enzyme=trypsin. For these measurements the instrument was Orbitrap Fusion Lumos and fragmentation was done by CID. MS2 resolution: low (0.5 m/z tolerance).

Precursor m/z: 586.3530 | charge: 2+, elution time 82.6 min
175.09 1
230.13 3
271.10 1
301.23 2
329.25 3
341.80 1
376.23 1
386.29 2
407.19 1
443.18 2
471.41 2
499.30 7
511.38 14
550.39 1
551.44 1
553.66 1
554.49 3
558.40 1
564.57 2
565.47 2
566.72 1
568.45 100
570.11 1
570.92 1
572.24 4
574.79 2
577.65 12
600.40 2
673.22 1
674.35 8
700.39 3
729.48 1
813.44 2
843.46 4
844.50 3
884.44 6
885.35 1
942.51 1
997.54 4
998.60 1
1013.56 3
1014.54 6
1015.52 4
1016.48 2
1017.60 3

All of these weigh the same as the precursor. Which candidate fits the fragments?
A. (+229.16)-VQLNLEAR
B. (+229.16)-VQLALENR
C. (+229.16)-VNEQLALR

C
How many b and y ions does each candidate match? 6 for A, 6 for B and 11 for C.

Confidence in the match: 0.99
Explained peaks: 175.09 [y1]; 329.25 [b1]; 572.24 [b3]; 577.65 [p-H2O^2+]; 600.40 [y5]; 700.39 [b4]; 813.44 [b5]; 843.46 [y7]; 884.44 [b6]; 885.35 [b6 isotope]; 997.54 [b7]; 998.60 [b7 isotope]